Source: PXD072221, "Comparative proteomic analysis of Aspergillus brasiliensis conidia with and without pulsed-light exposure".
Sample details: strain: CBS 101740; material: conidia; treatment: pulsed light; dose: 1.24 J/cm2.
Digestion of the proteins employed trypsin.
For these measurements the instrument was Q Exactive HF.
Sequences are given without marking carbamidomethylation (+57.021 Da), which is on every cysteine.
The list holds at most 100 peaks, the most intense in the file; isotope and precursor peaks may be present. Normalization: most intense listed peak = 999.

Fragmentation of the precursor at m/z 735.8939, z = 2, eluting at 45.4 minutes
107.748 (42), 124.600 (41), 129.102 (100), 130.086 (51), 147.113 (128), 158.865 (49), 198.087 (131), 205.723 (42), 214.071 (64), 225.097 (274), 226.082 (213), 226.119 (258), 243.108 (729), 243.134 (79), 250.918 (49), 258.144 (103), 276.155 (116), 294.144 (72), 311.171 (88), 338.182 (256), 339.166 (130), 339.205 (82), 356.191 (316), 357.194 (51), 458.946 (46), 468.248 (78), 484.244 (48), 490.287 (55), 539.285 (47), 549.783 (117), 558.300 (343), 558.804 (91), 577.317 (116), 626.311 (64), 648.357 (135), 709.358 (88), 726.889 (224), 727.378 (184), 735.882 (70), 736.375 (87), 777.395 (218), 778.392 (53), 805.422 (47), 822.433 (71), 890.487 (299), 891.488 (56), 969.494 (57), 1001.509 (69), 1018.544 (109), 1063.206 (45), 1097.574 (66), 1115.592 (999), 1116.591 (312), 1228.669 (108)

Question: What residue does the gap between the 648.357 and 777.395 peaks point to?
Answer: Here the gap is 129.038, a match for glutamate (E) with its residue mass of 129.043.

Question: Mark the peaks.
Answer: 147.113 [y1 +K], 276.155 [y2 +E], 490.287 [y4 +TI], 577.317 [y5 +S], 648.357 [y6 +A], 777.395 [y7 +E], 890.487 [y8 +L], 1018.544 [y9 +Q], 1115.592 [y10 +P], 558.300 [y10++], 1228.669 [y11 +L], 243.108 [b2 +QN], 356.191 [b3 +L], 129.102 [y1-H2O], 130.086 [y1-NH3], 258.144 [y2-H2O], 1001.509 [y9-NH3], 1097.574 [y10-H2O], 549.783 [y10-NH3++], 225.097 [b2-H2O], 226.082 [b2-NH3], 338.182 [b3-H2O], 339.166 [b3-NH3], 805.422 [b7-H2O], 726.889 [parent-H2O++], 727.378 [parent-NH3++], 226.119 [PQ internal], 243.134 [LE internal], 339.205 [LPQ internal], 468.248 [PQLE internal], 539.285 [PQLEA internal], 626.311 [PQLEAS internal], 357.194 [b3 iso1], 558.804 [y10++ iso1], 778.392 [y7 iso1], 891.488 [y8 iso1], 1116.591 [y10 iso1]

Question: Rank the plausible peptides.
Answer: QNLPQLEASTIEK
ID confidence: near certain
Lower-ranked matches: none

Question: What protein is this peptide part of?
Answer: Transketolase (ASPBRDRAFT_194499, A0A1L9UPI5), residues 528 to 540.